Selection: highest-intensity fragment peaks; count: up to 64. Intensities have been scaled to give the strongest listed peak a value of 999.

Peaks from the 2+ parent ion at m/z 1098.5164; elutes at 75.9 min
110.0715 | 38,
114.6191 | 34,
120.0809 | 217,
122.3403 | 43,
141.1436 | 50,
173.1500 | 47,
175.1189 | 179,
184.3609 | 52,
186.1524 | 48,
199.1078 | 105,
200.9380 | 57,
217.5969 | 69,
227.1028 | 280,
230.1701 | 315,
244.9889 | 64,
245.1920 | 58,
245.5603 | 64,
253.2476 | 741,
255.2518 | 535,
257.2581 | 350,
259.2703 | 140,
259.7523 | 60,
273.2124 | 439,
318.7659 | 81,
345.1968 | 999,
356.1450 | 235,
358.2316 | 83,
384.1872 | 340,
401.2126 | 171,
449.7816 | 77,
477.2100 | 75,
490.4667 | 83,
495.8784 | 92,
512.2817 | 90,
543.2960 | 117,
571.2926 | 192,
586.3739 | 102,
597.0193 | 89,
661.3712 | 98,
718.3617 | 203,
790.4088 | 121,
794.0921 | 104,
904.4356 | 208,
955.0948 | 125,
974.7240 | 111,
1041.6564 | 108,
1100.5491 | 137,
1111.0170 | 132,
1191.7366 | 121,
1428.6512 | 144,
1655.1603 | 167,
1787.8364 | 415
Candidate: (tmt)-DPEFWEM(ox)PEEFLPER
Assignment confidence: 99%
Competing matches: -
Share of listed intensity explained: 42% | Bonds covered: 8 of 14 | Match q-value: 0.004 | From protein: Cytochrome P450 71A1 (KIW84_053466, A0A9D4WSV0) | Protein positions: 339-353 | Measured neutral mass: 2195.018 Da | Order not fixed by the main ion series: P2-E3, E6-E9, F11-L12, P13-E14
Assignments: 120.08 [imm. F], 175.12 [y(1)], 230.17 [cleaved tag], 345.20 [b(1)], 356.15 [internal PEE], 384.19 [y(3)-NH3], 401.21 [y(3)], 543.30 [a(3)], 571.29 [b(3)], 661.37 [y(5)], 718.36 [b(4)], 790.41 [y(6)], 904.44 [b(5)], 1787.84 [y(14)-CH4SO]

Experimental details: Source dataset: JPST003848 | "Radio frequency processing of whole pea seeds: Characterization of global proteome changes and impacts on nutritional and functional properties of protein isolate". Source species: Lathyrus oleraceus subsp. oleraceus. Sample conditions: material: seed protein isolate. Cleaved with trypsin. The spectra were recorded on Q Exactive.